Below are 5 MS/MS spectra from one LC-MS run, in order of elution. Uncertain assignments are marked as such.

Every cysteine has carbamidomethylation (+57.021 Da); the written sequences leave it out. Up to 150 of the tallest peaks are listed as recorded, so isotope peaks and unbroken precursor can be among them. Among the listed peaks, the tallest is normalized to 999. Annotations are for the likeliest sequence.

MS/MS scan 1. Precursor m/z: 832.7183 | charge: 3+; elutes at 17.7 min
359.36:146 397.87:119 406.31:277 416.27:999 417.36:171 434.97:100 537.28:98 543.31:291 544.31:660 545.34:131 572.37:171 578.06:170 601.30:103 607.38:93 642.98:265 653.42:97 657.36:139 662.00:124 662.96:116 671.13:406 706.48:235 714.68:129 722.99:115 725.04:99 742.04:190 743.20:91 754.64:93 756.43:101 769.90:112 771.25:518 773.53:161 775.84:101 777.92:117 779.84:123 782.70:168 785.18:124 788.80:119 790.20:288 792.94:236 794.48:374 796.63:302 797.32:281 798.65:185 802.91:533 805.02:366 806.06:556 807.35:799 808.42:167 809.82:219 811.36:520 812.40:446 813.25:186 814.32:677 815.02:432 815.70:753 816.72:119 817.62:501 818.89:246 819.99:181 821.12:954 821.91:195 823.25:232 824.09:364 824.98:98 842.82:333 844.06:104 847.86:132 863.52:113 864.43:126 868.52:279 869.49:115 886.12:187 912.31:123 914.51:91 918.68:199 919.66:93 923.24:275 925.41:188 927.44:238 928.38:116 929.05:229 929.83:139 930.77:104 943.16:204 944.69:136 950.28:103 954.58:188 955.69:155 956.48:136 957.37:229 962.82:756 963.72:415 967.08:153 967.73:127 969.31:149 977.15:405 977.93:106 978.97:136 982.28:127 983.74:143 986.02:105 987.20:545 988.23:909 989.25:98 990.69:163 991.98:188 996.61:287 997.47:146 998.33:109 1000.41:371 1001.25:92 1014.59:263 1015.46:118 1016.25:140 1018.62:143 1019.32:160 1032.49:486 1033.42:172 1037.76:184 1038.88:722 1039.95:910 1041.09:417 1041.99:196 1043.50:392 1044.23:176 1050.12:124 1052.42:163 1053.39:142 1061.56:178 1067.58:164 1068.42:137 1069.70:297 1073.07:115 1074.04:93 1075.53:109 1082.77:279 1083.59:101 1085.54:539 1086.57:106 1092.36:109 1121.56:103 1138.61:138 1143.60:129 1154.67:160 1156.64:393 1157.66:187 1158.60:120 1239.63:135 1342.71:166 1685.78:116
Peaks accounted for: 359.36 (y3), 416.27 (y4), 544.31 (y5), 657.36 (y6), 811.36 (y8), 868.52 (y9), 1154.67 (y12), 671.13 (y14^2+), 706.48 (y15^2+), 742.04 (y16^2+), 863.52 (y19^2+), 927.44 (y20^2+), 962.82 (y21^2+), 572.37 (b6), 771.25 (b8), 1014.59 (b11), 1085.54 (b12), 607.38 (b14^2+), 1342.71 (b15), 815.02 (b18^2+), 1685.78 (b19), 977.15 (b22^2+), 1069.70 (b24^2+), 925.41 (b10-18), 806.06 (b18-18^2+), 417.36 (y4 iso1), 545.34 (y5 iso1), 869.49 (y9 iso1), 1015.46 (b11 iso1), 1086.57 (b12 iso1)
Putative peptide: AGGEQEAQATAAAGEGDNGPGLQGPSR
Probability: 99%
Next best: none in contention

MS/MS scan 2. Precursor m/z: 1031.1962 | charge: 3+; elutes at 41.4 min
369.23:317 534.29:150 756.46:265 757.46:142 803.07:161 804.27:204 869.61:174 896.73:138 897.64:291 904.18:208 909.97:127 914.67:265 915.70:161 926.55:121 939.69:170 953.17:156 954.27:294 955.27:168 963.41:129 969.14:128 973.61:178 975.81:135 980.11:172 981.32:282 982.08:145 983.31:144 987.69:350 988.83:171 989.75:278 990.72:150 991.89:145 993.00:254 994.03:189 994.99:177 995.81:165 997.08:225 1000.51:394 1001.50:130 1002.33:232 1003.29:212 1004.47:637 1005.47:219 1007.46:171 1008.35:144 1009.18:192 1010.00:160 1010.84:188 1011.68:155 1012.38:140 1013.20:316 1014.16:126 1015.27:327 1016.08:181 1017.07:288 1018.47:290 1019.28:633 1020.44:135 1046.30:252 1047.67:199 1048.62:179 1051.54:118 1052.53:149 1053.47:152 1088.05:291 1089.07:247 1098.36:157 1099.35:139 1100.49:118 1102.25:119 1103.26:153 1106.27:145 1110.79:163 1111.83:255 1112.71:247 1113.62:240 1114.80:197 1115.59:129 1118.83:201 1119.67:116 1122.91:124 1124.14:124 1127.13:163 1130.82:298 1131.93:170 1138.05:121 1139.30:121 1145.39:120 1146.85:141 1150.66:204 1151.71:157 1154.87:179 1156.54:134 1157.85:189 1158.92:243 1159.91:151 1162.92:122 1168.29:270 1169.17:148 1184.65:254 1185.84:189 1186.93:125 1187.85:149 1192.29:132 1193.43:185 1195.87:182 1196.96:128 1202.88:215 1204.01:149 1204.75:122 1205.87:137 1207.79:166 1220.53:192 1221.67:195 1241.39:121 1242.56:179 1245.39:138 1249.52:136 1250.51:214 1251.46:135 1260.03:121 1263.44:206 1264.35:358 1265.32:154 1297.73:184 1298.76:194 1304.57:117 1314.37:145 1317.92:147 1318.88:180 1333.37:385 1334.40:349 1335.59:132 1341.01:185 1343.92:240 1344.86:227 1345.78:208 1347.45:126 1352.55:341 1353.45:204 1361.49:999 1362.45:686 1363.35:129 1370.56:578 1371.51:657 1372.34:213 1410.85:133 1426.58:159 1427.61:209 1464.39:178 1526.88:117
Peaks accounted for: 756.46 (y6), 869.61 (y7), 1000.51 (y8), 1184.65 (y10), 1297.73 (y11), 1015.27 (b9), 897.64 (b16^2+), 989.75 (b18^2+), 1046.30 (b19^2+), 1111.83 (b20^2+), 1168.29 (b21^2+), 757.46 (y6 iso1), 1001.50 (y8 iso1), 1016.08 (b9 iso1), 1185.84 (y10 iso1)
Putative peptide: DASHYQQGQGTQLLHEIALMLPELLER at M+1
Probability: 85%
Next best: none in contention

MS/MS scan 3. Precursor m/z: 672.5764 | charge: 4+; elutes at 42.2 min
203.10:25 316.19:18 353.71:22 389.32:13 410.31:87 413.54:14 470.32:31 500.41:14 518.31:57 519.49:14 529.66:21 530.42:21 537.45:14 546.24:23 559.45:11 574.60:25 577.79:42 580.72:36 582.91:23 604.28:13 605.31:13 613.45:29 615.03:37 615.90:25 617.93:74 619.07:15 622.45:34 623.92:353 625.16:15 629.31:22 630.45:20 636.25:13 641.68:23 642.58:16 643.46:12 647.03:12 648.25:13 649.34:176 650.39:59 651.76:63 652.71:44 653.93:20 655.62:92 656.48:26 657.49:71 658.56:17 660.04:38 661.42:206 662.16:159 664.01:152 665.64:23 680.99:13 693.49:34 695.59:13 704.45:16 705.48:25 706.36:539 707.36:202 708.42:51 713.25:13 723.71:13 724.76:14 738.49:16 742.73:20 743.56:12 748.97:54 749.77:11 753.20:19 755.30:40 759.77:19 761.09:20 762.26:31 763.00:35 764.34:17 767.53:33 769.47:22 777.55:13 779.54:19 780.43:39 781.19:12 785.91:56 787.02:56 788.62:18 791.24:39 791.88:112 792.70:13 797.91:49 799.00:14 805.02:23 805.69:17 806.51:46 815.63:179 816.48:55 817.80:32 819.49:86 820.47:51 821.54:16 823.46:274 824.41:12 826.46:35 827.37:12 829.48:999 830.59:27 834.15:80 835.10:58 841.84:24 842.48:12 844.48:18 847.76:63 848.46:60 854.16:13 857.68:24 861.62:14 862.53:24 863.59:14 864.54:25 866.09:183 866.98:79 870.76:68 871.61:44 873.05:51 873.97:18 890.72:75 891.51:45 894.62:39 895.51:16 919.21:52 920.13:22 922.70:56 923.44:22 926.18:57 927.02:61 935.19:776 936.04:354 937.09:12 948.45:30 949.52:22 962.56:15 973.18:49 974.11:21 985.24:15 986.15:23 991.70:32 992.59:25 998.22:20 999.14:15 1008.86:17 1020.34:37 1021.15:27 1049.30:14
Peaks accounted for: 518.31 (y4), 649.34 (y5), 706.36 (y6), 819.49 (y7), 410.31 (y7^2+), 948.45 (y8), 815.63 (y15^2+), 866.09 (y16^2+), 203.10 (b2), 935.19 (b18^2+), 519.49 (y4 iso1), 650.39 (y5 iso1), 707.36 (y6 iso1), 820.47 (y7 iso1), 949.52 (y8 iso1)
Putative peptide: AMLQDIATLTGGTVISEEIGMELEK plus a calcium ion in place of two protons (+37.947 Da), site not determined
Probability: 90%
Next best: none in contention

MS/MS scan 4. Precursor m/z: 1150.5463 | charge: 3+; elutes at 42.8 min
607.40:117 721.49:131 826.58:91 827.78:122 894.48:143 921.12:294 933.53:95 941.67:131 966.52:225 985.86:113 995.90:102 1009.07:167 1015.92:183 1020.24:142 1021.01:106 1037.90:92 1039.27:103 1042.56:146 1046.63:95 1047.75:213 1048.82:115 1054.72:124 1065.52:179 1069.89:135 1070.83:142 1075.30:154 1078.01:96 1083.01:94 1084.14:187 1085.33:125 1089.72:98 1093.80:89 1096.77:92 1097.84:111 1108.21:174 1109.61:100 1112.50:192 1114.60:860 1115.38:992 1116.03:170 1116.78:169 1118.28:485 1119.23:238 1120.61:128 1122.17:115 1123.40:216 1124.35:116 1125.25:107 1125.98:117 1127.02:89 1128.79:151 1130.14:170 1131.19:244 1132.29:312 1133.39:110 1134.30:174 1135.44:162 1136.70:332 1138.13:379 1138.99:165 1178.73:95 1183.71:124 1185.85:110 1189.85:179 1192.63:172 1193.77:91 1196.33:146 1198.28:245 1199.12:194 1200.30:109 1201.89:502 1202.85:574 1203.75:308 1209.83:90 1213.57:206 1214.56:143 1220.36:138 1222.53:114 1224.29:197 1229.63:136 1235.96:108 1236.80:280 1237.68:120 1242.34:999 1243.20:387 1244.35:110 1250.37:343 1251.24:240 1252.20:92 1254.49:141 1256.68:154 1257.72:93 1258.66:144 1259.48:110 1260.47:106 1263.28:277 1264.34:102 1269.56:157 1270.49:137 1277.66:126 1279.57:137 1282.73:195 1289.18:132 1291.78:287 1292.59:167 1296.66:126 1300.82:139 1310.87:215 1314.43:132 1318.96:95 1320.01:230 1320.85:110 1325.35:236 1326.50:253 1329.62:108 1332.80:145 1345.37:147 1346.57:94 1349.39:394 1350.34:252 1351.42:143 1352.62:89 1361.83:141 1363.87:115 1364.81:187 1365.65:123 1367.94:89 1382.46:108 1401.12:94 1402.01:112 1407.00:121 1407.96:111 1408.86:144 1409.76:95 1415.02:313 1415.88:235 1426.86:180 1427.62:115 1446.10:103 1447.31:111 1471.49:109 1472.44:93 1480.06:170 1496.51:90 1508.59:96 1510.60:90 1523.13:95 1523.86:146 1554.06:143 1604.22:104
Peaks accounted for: 1213.57 (y10), 1326.50 (y11), 921.12 (y17^2+), 1020.24 (y19^2+), 1084.14 (y20^2+), 1242.34 (y23^2+), 1291.78 (y24^2+), 1349.39 (y25^2+), 1415.02 (y26^2+), 1496.51 (y27^2+), 966.52 (b8), 1118.28 (b21^2+), 1361.83 (b25^2+), 1214.56 (y10 iso1)
Putative peptide: DQVDYMDVSTQQVVSVGASLIPFLEHDDANR at M+1
Probability: 50%
Next best: DQVDYMDVSTQ[Deamidated]QVVSVGASLIPFLEHDDANR 20%; DQVDYMDVSTQQ[Deamidated]VVSVGASLIPFLEHDDANR 15%

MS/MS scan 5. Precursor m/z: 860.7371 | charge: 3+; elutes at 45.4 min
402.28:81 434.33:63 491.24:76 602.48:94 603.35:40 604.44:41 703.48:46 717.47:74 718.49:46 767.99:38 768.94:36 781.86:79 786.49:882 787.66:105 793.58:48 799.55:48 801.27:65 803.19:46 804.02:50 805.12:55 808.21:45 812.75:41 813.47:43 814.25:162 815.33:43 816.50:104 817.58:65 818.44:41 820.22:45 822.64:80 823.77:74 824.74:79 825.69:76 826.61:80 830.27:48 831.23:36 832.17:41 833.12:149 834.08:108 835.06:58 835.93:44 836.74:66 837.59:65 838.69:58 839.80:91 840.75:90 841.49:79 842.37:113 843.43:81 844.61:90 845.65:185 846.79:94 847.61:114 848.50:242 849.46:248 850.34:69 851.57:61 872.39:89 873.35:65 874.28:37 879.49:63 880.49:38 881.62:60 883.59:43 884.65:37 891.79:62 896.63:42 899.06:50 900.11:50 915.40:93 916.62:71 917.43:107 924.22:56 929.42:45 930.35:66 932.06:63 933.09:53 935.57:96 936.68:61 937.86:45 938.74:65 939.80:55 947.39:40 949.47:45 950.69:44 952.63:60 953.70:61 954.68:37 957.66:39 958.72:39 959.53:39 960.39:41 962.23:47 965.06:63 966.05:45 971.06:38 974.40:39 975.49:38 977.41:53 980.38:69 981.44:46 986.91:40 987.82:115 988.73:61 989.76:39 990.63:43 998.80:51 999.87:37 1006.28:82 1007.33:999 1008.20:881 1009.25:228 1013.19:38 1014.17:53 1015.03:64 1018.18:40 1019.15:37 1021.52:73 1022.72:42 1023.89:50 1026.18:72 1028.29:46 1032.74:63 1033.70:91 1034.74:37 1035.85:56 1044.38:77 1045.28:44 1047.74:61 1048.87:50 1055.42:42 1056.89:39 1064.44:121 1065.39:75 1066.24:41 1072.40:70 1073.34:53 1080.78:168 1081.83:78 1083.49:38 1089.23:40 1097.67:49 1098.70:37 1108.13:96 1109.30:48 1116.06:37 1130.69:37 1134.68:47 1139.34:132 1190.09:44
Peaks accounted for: 402.28 (y3), 602.48 (y5), 717.47 (y6), 935.57 (y8), 1064.44 (y9), 833.12 (y14^2+), 814.25 (b7), 915.40 (b8), 1139.34 (b20^2+), 917.43 (y8-18), 849.46 (b15-18^2+), 786.49 (a7), 603.35 (y5 iso1), 815.33 (b7 iso1), 936.68 (y8 iso1), 1065.39 (y9 iso1)
Putative peptide: SLYGDYDTPQDFLEAFDSLVQR at M+1
Probability: 85%
Next best: none in contention

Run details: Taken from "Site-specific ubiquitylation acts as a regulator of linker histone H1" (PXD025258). The sample: method: intact protein mass, micrOTOF II ESI-TOF. Enzyme used for proteolysis: trypsin. Fragmentation type: CID. Fragment m/z values are accurate only to about 0.5.